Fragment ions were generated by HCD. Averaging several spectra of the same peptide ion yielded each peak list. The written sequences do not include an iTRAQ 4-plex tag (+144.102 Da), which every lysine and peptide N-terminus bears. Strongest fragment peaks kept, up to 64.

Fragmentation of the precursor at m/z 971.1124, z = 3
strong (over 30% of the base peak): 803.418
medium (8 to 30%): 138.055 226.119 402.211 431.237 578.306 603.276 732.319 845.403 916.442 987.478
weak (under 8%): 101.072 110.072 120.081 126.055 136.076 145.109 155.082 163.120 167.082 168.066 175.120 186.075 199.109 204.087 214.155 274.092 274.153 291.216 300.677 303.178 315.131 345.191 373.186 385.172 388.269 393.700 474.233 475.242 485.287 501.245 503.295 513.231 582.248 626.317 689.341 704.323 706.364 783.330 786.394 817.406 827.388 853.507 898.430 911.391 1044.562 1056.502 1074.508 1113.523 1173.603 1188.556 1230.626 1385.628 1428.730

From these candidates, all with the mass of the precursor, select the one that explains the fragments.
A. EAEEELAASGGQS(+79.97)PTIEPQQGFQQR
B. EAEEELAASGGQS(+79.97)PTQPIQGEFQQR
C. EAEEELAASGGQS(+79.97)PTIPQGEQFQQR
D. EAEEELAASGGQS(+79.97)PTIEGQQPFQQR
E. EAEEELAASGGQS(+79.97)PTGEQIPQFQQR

Final answer: E, EAEEELAASGGQS(+79.97)PTGEQIPQFQQR.

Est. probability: 98%
Peak annotations: 101.072 Imm-Q | 120.081 Imm-F | 145.109 intact tag | 175.120 y1 | 199.109 PT internal | 226.119 PQ internal | 274.153 b1 | 303.178 y2 | 315.131 GEQ internal | 345.191 b2 | 373.186 PQF internal | 385.172 PTGE internal | 393.700 y6-NH3++ | 402.211 y6++ | 431.237 y3 | 474.233 b3 | 475.242 b3 isotope | 501.245 PQFQ internal | 513.231 PTGEQ internal | 578.306 y4 | 603.276 b4 | 626.317 PTGEQI internal | 689.341 y5-NH3 | 704.323 a5 | 706.364 y5 | 732.319 b5 | 786.394 y6-NH3 | 803.418 y6 | 817.406 a6 | 827.388 b6-H2O | 845.403 b6 | 898.430 b7-H2O | 916.442 b7 | 987.478 b8 | 1044.562 y8 | 1056.502 b9-H2O | 1074.508 b9 | 1113.523 b10-H2O | 1173.603 y9 | 1188.556 b11 | 1230.626 y10 | 1385.628 b13-H3PO4 | 1428.730 y12